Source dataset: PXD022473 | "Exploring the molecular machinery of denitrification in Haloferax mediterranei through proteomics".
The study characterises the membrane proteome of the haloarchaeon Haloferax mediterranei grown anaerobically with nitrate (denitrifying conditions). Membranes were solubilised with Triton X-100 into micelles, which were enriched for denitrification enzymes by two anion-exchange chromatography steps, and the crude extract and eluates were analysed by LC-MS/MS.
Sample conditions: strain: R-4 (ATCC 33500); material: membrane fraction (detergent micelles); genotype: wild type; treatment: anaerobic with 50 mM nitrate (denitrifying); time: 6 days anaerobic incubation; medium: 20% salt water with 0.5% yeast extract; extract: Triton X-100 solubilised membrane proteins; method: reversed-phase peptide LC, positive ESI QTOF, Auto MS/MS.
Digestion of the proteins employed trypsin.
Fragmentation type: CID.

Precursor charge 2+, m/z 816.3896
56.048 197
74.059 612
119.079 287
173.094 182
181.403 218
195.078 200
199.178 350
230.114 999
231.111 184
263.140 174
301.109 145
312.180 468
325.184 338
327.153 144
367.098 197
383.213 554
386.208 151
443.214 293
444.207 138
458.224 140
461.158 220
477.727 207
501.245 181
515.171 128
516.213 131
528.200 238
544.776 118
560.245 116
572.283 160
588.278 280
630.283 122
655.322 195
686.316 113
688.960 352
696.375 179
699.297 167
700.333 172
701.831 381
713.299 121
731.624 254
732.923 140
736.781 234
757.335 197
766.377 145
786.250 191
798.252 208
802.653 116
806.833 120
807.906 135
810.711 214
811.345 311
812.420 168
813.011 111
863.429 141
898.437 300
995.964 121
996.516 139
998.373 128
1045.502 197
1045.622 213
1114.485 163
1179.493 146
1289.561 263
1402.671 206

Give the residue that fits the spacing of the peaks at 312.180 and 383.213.
The match is alanine (A): gap 71.033, residue mass 71.037.

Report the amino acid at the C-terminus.
The residue is arginine (R).

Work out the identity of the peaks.
y(2) = 312.180, y(3) = 383.213, y(6) = 696.375, y(8) = 898.437, y(9) = 1045.502, y(11) = 1289.561, y(12) = 1402.671, y(12)(2+) = 701.831, b(2) = 230.114, b(4) = 458.224, b(3)-H2O = 325.184, a(1) = 74.059

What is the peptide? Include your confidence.
TQLDEFSDELAAHR
ID confidence: almost certain, 99%

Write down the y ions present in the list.
y2, y3, y6, y8, y9, y11 and y12.